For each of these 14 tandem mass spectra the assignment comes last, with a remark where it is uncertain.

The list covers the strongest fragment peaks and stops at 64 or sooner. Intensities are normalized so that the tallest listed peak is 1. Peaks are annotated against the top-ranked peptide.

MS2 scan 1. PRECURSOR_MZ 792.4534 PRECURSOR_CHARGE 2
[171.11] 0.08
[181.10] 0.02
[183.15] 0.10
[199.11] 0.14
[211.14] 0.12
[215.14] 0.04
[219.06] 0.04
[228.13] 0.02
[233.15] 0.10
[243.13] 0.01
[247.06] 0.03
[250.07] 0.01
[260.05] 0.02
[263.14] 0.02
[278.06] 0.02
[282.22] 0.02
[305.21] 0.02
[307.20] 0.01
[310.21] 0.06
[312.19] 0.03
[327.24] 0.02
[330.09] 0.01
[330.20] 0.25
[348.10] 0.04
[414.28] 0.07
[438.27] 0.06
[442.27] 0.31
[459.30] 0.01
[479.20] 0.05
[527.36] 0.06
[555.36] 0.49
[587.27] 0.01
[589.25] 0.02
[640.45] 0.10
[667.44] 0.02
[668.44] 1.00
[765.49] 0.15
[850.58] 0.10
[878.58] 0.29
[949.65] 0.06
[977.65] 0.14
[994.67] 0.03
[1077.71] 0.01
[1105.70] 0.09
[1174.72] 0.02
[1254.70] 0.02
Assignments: {"233.15": "y(2)", "330.20": "y(3)", "479.20": "y(4)", "442.27": "b(1)", "555.36": "b(2)", "668.44": "b(3)", "765.49": "b(4)", "878.58": "b(5)", "977.65": "b(6)", "1105.70": "b(7)", "1254.70": "b(8)", "215.14": "y(2)-18", "312.19": "y(3)-18", "589.25": "y(5)-18", "414.28": "a(1)", "527.36": "a(2)", "640.45": "a(3)", "850.58": "a(5)", "949.65": "a(6)", "1077.71": "a(7)", "171.11": "int(PT-28)", "181.10": "int(PT-18)", "183.15": "int(LP-28)", "199.11": "int(PT)", "211.14": "int(LP)", "219.06": "int(C[+45.9877]P-28)", "228.13": "int(VQ)", "247.06": "int(C[+45.9877]P)", "250.07": "int(QC[+45.9877]-28)", "278.06": "int(QC[+45.9877])", "310.21": "int(PLV)", "330.09": "int(C[+45.9877]PT-18)", "348.10": "int(C[+45.9877]PT)", "438.27": "int(PLVQ)", "587.27": "int(PLVQC[+45.9877])", "305.21": "intact tag"}
Shortlist:
- [+304.2071]-HLLPLVQC[+45.9877]PTL, 90%
Protein match: Serine hydrolase BPHL (Bphl, Q8R164)
Protein's organism: Mus musculus
Precursor neutral mass: 1582.892 Da

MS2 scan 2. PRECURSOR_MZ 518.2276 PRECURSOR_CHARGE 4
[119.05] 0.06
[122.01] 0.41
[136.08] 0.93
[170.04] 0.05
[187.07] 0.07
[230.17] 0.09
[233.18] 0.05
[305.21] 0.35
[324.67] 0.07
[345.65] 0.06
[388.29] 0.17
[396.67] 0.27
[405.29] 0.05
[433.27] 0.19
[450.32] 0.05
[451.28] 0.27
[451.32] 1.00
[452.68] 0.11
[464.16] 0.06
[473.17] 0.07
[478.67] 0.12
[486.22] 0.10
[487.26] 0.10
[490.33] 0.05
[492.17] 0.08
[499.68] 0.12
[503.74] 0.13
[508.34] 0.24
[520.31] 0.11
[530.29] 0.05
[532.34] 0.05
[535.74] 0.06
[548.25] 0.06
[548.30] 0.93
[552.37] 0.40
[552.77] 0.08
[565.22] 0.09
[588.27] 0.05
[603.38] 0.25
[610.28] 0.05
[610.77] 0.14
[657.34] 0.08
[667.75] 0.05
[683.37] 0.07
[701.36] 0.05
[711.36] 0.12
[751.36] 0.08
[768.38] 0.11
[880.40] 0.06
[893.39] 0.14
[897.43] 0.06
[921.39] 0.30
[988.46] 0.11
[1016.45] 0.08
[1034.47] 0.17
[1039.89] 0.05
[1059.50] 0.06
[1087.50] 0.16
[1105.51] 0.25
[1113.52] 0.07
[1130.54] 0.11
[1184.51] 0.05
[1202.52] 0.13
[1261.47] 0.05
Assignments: {"451.32": "y(1)", "552.37": "y(2)", "701.36": "y(3)", "548.30": "b(2)", "711.36": "b(3)", "768.38": "b(4)", "921.39": "b(5)", "1034.47": "b(6)", "1105.51": "b(7)", "530.29": "b(2)-18", "751.36": "b(4)-17", "1016.45": "b(6)-18", "1087.50": "b(7)-18", "1202.52": "b(8)-18", "520.31": "a(2)", "683.37": "a(3)", "893.39": "a(5)", "187.07": "int(AD)", "136.08": "Y immonium", "305.21": "intact tag"}
Shortlist:
- (tmtpro)-ENYGELADC(mmts)C(mmts)TK(tmtpro) with an aluminium ion in place of three protons (+23.958 Da); the site is not settled, 40%
Precursor neutral mass: 2068.881 Da

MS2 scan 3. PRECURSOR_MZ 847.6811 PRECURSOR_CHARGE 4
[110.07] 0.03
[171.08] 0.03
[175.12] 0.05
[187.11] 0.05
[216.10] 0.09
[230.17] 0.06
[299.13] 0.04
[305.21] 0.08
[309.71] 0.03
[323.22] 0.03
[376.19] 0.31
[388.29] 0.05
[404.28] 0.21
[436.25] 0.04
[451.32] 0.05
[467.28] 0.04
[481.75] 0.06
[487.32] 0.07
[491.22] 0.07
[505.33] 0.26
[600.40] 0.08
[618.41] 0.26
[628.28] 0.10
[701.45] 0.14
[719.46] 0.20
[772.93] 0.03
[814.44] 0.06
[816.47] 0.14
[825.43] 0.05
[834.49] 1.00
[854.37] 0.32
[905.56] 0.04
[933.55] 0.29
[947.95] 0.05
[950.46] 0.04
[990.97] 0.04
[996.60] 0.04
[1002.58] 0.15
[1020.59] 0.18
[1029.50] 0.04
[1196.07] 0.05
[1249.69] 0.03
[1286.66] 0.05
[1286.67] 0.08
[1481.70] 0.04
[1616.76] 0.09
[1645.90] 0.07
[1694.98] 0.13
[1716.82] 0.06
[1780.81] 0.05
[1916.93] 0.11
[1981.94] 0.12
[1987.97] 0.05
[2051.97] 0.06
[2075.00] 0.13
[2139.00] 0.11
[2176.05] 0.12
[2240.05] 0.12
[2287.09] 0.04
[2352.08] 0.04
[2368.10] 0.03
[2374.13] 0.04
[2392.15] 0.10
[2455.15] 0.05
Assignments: {"175.12": "y(1)", "376.19": "y(4)", "491.22": "y(5)", "628.28": "y(6)", "854.37": "y(8)", "1286.67": "y(9)", "1780.81": "y(12)", "990.97": "y(14)^2", "2051.97": "y(15)", "2139.00": "y(16)", "2240.05": "y(17)", "2368.10": "y(18)", "2455.15": "y(19)", "404.28": "b(1)", "505.33": "b(2)", "618.41": "b(3)", "719.46": "b(4)", "834.49": "b(5)", "933.55": "b(6)", "1020.59": "b(7)", "1249.69": "b(9)", "1616.76": "y(11)-17", "1716.82": "y(12)-64", "1916.93": "y(14)-64", "1987.97": "y(15)-64", "2075.00": "y(16)-64", "2176.05": "y(17)-64", "487.32": "b(2)-18", "600.40": "b(3)-18", "701.45": "b(4)-18", "816.47": "b(5)-18", "1002.58": "b(7)-18", "905.56": "a(6)", "187.11": "int(VS)", "216.10": "int(SQ)", "110.07": "H immonium", "305.21": "intact tag"}
Shortlist:
- (tmtpro)-VTLTDVSQTSASLM(ox)W(diox)EK(tmtpro)PEHDGGSR, 90%
Modified residues: a TMTpro tag on the N-terminus, oxidation on M14, dioxidation on W15 and a TMTpro tag on K17
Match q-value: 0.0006
Protein match: Titin (Ttn, A2ASS6)
Protein's organism: Mus musculus
Precursor neutral mass: 3386.695 Da
Order taken from the database: S12-L13, M14-E16, P18-E19, G22-S24

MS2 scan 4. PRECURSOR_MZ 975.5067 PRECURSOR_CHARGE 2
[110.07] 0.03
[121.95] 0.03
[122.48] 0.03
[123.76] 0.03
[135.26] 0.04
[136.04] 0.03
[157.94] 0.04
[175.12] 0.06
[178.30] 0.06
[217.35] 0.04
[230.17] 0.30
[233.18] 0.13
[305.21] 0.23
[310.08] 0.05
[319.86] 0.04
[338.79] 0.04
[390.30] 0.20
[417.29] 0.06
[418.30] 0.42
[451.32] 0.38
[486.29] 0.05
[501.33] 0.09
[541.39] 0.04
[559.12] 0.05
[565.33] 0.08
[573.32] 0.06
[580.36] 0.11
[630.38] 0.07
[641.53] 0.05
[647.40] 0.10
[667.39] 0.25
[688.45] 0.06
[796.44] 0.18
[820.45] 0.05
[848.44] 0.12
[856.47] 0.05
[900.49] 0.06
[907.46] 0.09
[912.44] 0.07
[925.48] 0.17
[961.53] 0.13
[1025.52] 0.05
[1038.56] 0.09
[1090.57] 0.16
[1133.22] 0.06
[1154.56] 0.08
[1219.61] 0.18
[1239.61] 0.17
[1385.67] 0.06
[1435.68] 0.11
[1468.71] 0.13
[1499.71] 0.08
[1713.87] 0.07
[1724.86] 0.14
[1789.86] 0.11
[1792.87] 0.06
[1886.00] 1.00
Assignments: {"451.32": "y(1)", "580.36": "y(2)", "667.39": "y(3)", "796.44": "y(4)", "925.48": "y(5)", "1038.56": "y(6)", "1385.67": "y(8)", "418.30": "b(1)", "565.33": "b(2)", "912.44": "b(4)", "1025.52": "b(5)", "907.46": "y(5)-18", "1239.61": "y(7)-17", "1468.71": "y(9)-64", "501.33": "b(2)-64", "630.38": "b(3)-64", "848.44": "b(4)-64", "961.53": "b(5)-64", "1090.57": "b(6)-64", "1219.61": "b(7)-64", "1435.68": "b(9)-64", "390.30": "a(1)", "305.21": "intact tag"}
Shortlist:
- (tmtpro)-LM(ox)EW(diox)LEESEK(tmtpro), 90%
Modified residues: a TMTpro tag on the N-terminus, oxidation on M2, dioxidation on W4 and a TMTpro tag on K10
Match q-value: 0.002
Protein match: Dystonin (Dst, Q91ZU6)
Protein's organism: Mus musculus
Precursor neutral mass: 1948.999 Da
Order taken from the database: E3-W4

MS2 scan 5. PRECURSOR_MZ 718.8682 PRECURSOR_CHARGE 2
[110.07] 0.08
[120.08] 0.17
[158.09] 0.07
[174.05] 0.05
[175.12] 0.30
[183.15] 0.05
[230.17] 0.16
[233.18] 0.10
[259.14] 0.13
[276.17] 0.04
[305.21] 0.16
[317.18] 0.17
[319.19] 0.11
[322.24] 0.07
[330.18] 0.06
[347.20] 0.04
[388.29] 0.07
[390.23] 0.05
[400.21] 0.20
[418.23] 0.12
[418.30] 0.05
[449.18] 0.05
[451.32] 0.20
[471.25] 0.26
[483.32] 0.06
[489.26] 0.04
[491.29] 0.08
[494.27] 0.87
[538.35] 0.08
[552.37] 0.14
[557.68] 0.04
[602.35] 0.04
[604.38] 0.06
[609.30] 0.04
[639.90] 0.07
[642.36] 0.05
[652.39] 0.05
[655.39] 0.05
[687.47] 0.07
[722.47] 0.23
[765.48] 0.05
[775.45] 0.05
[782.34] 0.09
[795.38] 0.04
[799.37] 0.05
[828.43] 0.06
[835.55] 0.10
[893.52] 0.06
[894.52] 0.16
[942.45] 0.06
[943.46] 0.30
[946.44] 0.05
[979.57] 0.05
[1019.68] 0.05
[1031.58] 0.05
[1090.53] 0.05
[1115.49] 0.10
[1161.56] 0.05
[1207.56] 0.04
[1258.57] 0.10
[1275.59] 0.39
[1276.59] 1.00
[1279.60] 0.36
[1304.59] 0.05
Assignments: {"175.12": "y(1)", "276.17": "y(2)", "347.20": "y(3)", "494.27": "y(4)", "609.30": "y(5)", "799.37": "y(6)", "946.44": "y(7)", "491.29": "b(1)", "828.43": "b(3)", "943.46": "b(4)", "1090.53": "b(5)", "1161.56": "b(6)", "158.09": "y(1)-17", "259.14": "y(2)-17", "330.18": "y(3)-17", "782.34": "y(6)-17", "120.08": "F immonium", "305.21": "intact tag"}
Shortlist:
- (tmtpro)-WFW(kyn)DFATR, 70%
- (tmtpro)-W(kyn)FWDFATR, 10%
These differ only in where the modification sits.
Precursor neutral mass: 1435.722 Da

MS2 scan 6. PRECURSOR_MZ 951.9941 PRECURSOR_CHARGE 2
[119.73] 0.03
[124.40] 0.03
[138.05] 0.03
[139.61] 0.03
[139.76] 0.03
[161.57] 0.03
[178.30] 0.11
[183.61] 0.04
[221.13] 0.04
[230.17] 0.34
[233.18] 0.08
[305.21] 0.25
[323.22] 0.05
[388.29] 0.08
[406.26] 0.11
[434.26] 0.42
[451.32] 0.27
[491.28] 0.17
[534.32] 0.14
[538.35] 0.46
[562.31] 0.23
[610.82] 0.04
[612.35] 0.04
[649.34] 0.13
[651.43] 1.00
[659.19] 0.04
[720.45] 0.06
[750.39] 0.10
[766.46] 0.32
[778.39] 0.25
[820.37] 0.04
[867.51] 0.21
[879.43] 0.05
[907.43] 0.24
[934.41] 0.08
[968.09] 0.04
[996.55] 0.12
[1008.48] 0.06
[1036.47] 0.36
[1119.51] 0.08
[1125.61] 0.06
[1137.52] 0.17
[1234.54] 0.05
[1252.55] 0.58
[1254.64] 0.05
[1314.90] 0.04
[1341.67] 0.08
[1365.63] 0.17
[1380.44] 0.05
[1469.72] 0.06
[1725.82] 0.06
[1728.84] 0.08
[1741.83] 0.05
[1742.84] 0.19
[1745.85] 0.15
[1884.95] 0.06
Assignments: {"451.32": "y(1)", "538.35": "y(2)", "651.43": "y(3)", "766.46": "y(4)", "867.51": "y(5)", "996.55": "y(6)", "1254.64": "y(8)", "1341.67": "y(9)", "1469.72": "y(11)", "434.26": "b(1)", "491.28": "b(2)", "562.31": "b(3)", "649.34": "b(4)", "778.39": "b(5)", "907.43": "b(6)", "1036.47": "b(7)", "1137.52": "b(8)", "1252.55": "b(9)", "1365.63": "b(10)", "1119.51": "b(8)-18", "1234.54": "b(9)-18", "406.26": "a(1)", "534.32": "a(3)", "750.39": "a(5)", "879.43": "a(6)", "1008.48": "a(7)", "305.21": "intact tag"}
Shortlist:
- (tmtpro)-EGASEEETN(deam)LSK(tmtpro), 99%
Modified residues: a TMTpro tag on the N-terminus, deamidation on N9 and a TMTpro tag on K12
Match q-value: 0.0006
Protein match: Carboxylesterase 1C (Ces1c, P23953)
Protein's organism: Mus musculus
Precursor neutral mass: 1901.974 Da
Order taken from the database: none

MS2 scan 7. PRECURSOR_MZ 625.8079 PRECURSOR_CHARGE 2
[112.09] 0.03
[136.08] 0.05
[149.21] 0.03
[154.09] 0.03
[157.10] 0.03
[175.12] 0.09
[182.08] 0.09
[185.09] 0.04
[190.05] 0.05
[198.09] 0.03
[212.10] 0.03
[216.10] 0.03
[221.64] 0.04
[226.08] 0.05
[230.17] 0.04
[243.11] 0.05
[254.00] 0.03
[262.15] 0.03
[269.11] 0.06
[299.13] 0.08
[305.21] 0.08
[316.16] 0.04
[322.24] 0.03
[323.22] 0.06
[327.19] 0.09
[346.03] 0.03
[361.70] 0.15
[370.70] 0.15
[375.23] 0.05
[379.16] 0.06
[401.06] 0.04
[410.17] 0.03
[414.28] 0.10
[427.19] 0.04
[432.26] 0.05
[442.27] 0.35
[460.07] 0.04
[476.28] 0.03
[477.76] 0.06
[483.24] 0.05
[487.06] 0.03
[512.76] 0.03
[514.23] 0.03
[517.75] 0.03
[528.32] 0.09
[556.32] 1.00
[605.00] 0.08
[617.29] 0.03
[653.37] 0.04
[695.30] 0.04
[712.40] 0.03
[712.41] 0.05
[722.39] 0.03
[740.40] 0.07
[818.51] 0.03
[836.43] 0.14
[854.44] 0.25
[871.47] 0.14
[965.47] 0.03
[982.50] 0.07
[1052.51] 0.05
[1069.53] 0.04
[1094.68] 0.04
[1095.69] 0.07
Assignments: {"182.08": "y(1)", "269.11": "y(2)", "695.30": "y(6)", "442.27": "b(1)", "556.32": "b(2)", "653.37": "b(3)", "740.40": "b(4)", "370.70": "b(4)^2", "854.44": "b(5)", "982.50": "b(6)", "1069.53": "b(7)", "379.16": "y(3)-18", "722.39": "b(4)-18", "361.70": "b(4)-18^2", "836.43": "b(5)-18", "965.47": "b(6)-17", "483.24": "b(6)-17^2", "1052.51": "b(7)-17", "414.28": "a(1)", "528.32": "a(2)", "712.41": "a(4)", "617.29": "prec-17^2", "157.10": "int(PS-28)", "185.09": "int(PS)", "198.09": "int(QS-18)", "212.10": "int(NP)", "216.10": "int(QS)", "243.11": "int(NQ)", "299.13": "int(NPS)", "427.19": "int(PSNQ)", "514.23": "int(PSNQS)", "136.08": "Y immonium", "305.21": "intact tag"}
Shortlist:
- (tmtpro)-HNPSNQSY, 99%
Modified residues: a TMTpro tag on the N-terminus
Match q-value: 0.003
Protein match: Glutaryl-CoA dehydrogenase, mitochondrial (Gcdh, Q60759)
Protein's organism: Mus musculus
Precursor neutral mass: 1249.601 Da
Order taken from the database: none

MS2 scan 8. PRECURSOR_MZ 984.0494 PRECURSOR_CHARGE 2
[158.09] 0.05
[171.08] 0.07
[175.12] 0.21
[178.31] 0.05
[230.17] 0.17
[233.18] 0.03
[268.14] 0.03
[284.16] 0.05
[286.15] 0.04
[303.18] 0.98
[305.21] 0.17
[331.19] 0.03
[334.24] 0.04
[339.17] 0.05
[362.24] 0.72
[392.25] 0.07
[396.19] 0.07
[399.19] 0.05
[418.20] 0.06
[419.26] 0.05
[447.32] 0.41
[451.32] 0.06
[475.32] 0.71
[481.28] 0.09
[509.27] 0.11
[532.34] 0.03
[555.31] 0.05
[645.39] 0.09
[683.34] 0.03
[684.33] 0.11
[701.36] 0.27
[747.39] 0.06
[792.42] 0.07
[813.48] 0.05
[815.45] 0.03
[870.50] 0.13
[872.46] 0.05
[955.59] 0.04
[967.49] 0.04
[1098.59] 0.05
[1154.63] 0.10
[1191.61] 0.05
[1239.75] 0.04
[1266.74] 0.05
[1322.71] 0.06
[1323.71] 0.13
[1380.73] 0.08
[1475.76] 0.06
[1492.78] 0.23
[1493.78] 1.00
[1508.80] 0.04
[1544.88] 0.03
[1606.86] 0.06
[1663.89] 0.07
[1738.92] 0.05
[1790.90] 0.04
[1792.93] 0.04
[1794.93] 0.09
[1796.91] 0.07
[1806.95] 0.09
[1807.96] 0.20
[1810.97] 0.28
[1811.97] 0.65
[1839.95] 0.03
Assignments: {"175.12": "y(1)", "303.18": "y(3)", "418.20": "y(4)", "701.36": "y(7)", "1322.71": "y(14)", "1492.78": "y(16)", "362.24": "b(1)", "475.32": "b(2)", "645.39": "b(4)", "813.48": "b(6)", "870.50": "b(7)", "1266.74": "b(11)", "158.09": "y(1)-17", "286.15": "y(3)-17", "683.34": "y(7)-18", "684.33": "y(7)-17", "967.49": "y(10)-17", "1475.76": "y(16)-17", "334.24": "a(1)", "447.32": "a(2)", "171.08": "int(P(ox)G)", "284.16": "int(LP(ox)G)", "339.17": "int(P(ox)GPA)", "396.19": "int(P(ox)GPAG)", "399.19": "int(P(ox)GID)", "509.27": "int(P(ox)GPAGL)", "305.21": "intact tag"}
Shortlist:
- (tmtpro)-GLP(ox)GPAGLP(ox)GIP(ox)GIDGAR, 75%
Precursor neutral mass: 1966.084 Da

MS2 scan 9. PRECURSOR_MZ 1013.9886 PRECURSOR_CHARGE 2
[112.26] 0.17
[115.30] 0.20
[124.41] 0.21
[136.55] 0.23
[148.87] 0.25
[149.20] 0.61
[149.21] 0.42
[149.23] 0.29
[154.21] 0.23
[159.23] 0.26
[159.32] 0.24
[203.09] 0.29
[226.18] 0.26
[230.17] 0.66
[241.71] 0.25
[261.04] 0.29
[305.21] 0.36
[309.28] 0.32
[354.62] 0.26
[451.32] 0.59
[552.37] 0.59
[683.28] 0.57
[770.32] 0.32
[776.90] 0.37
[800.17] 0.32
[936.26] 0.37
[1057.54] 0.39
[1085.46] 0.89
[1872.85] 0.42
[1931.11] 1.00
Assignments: {"451.32": "y(1)", "552.37": "y(2)", "1057.54": "y(6)", "683.28": "b(3)", "770.32": "b(4)", "1085.46": "b(7)", "305.21": "intact tag"}
Shortlist:
- [+304.2071]-C[+45.9877]NDSSLDFNETK[+304.2071], 90%
Protein match: Sarcoplasmic/endoplasmic reticulum calcium ATPase 1 (Atp2a1, Q8R429)
Protein's organism: Mus musculus
Precursor neutral mass: 2025.963 Da

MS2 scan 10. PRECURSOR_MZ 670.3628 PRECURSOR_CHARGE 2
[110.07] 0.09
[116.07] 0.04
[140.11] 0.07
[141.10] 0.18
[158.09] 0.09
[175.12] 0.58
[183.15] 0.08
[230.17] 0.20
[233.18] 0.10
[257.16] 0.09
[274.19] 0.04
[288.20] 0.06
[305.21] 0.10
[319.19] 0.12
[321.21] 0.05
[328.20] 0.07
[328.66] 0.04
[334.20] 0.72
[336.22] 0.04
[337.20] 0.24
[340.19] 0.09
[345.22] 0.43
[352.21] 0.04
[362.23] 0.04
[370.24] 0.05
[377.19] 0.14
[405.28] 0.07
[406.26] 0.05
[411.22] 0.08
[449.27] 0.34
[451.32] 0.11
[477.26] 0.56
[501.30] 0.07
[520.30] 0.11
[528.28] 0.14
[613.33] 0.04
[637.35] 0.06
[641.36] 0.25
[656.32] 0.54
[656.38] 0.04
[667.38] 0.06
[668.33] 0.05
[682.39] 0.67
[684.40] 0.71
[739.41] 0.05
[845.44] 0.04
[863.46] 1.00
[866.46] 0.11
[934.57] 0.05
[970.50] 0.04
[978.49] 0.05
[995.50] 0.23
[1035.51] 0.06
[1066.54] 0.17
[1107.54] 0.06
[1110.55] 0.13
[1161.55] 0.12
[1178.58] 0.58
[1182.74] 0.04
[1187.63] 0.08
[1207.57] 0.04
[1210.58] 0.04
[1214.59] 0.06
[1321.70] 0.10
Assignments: no assignments
Shortlist: no confident match
Precursor neutral mass: 1338.711 Da

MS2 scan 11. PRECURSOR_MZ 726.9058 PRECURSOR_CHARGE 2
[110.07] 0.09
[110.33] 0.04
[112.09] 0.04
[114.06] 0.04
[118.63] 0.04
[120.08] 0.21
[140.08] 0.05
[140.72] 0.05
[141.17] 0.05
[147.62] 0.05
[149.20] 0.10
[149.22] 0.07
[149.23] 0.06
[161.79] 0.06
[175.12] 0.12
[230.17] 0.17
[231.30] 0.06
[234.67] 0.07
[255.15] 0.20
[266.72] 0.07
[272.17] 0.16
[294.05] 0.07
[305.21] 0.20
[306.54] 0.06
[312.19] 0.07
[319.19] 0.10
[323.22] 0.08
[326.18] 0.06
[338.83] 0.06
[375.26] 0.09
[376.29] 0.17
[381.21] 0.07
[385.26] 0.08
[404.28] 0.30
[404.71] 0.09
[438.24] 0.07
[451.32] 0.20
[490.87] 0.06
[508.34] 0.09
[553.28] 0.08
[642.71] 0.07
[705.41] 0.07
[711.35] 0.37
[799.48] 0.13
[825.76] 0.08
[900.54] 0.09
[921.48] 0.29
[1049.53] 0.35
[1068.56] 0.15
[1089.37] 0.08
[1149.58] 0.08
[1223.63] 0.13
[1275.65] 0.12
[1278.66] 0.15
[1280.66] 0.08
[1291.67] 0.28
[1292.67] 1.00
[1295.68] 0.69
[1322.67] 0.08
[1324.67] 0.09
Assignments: {"175.12": "y(1)", "272.17": "y(2)", "385.26": "y(3)", "799.48": "y(7)", "900.54": "y(8)", "1049.53": "y(9)", "404.28": "b(1)", "553.28": "b(2)", "711.35": "b(4)", "921.48": "b(6)", "1068.56": "b(7)", "255.15": "y(2)-17", "376.29": "a(1)", "112.09": "R-17 immonium", "120.08": "F immonium", "305.21": "intact tag"}
Shortlist:
- [+304.2071]-VC[+45.9877]TGPLFLPR, 90%
Protein match: Endonuclease G, mitochondrial (Endog, O08600)
Protein's organism: Mus musculus
Precursor neutral mass: 1451.797 Da

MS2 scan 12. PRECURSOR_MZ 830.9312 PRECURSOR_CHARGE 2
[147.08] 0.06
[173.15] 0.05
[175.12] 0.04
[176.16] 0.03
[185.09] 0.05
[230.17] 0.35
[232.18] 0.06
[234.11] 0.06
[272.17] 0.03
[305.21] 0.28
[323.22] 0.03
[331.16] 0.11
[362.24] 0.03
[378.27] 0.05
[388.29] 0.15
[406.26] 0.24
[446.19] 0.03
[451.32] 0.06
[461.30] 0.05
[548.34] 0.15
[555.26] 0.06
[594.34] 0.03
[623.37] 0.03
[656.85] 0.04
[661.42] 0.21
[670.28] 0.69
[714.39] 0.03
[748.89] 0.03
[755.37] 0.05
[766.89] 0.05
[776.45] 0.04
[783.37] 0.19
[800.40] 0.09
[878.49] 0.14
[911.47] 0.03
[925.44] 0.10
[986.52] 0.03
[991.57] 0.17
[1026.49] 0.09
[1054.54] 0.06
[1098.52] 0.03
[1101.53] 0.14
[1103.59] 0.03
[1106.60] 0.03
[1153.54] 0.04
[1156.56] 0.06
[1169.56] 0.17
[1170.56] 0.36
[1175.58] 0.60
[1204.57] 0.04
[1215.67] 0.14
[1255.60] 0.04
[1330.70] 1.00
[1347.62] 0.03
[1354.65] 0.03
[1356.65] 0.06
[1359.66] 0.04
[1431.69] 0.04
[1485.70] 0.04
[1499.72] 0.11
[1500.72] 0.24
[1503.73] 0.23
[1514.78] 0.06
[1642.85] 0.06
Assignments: {"147.08": "y(1)", "234.11": "y(2)", "331.16": "y(3)", "446.19": "y(4)", "878.49": "y(5)", "991.57": "y(6)", "1106.60": "y(7)", "1255.60": "y(8)", "406.26": "b(1)", "555.26": "b(2)", "670.28": "b(3)", "783.37": "b(4)", "1215.67": "b(5)", "1330.70": "b(6)", "1514.78": "b(8)", "656.85": "b(6)-18^2", "748.89": "b(8)-18^2", "378.27": "a(1)", "755.37": "a(4)", "185.09": "int(PS)", "548.34": "int(K[+304.2071]D)", "661.42": "int(DIK[+304.2071])", "776.45": "int(DIK[+304.2071]D)", "305.21": "intact tag"}
Shortlist:
- [+304.2071]-TC[+45.9877]DIK[+304.2071]DPSQ, 90%
Protein match: Electron transfer flavoprotein-ubiquinone oxidoreductase, mitochondrial (Etfdh, Q921G7)
Protein's organism: Mus musculus
Precursor neutral mass: 1659.848 Da

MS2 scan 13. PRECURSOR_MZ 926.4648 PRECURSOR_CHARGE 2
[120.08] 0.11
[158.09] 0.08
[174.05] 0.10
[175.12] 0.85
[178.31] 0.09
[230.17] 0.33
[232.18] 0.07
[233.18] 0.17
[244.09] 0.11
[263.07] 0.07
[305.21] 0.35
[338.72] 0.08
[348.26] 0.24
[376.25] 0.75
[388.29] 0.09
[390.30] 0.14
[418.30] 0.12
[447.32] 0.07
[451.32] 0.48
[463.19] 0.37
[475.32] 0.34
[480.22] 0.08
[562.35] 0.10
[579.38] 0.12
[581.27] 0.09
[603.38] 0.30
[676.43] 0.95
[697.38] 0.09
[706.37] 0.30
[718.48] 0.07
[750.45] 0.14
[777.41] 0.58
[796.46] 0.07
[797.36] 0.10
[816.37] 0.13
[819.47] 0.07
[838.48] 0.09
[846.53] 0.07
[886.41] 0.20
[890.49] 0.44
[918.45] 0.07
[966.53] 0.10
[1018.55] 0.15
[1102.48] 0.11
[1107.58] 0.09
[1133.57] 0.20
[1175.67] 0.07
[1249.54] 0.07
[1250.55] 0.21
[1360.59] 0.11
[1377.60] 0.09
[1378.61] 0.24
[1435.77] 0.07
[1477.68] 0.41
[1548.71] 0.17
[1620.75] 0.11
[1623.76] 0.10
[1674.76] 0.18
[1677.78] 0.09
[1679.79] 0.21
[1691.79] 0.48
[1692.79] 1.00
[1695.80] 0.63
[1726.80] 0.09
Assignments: {"175.12": "y(1)", "480.22": "y(3)", "581.27": "y(4)", "886.41": "y(7)", "1102.48": "y(9)", "1249.54": "y(10)", "1377.60": "y(11)", "376.25": "b(1)", "475.32": "b(2)", "603.38": "b(3)", "750.45": "b(4)", "966.53": "b(6)", "158.09": "y(1)-17", "463.19": "y(3)-17", "797.36": "y(6)-18", "1360.59": "y(11)-17", "819.47": "b(5)-18", "1107.58": "b(8)-17", "348.26": "a(1)", "447.32": "a(2)", "120.08": "F immonium", "305.21": "intact tag"}
Shortlist:
- (tmtpro)-AVQFSEASFTW(kyn)DR, 90%
Modified residues: a TMTpro tag on the N-terminus and oxidation to kynurenine on W11
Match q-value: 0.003
Precursor neutral mass: 1850.915 Da
Order taken from the database: S5-E6, A7-F9, W11-D12

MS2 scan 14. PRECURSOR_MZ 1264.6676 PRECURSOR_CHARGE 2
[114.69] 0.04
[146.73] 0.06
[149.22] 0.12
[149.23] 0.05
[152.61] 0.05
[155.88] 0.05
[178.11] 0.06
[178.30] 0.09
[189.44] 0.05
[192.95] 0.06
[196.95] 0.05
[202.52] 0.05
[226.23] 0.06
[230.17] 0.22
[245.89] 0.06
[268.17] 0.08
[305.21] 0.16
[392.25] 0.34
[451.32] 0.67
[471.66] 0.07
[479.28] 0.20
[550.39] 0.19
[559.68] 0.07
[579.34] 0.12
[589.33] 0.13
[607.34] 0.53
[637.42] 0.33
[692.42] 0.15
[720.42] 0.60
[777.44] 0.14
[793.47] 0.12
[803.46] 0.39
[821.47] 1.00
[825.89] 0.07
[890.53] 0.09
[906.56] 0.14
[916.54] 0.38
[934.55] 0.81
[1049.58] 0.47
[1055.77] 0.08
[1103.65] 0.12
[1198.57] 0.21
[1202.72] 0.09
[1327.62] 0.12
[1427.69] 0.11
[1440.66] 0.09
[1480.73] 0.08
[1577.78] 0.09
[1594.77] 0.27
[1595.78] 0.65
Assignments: {"451.32": "y(1)", "550.39": "y(2)", "637.42": "y(3)", "1049.58": "y(7)", "1198.57": "y(8)", "1327.62": "y(9)", "1594.77": "y(12)", "392.25": "b(1)", "479.28": "b(2)", "607.34": "b(3)", "720.42": "b(4)", "821.47": "b(5)", "934.55": "b(6)", "589.33": "b(3)-18", "803.46": "b(5)-18", "916.54": "b(6)-18", "579.34": "a(3)", "692.42": "a(4)", "793.47": "a(5)", "906.56": "a(6)", "268.17": "int(PAV)", "305.21": "intact tag"}
Shortlist:
- [+304.2071]-SSQLTLPAVEC[+45.9877]PEGESVK[+304.2071], 90%
Precursor neutral mass: 2527.321 Da

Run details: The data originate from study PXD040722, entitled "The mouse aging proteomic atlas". Sample species: Mus musculus. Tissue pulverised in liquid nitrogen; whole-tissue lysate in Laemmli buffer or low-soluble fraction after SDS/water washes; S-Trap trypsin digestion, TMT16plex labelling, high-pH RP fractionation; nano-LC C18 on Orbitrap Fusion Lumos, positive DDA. Digest: trypsin. Instrument | Orbitrap Fusion Lumos.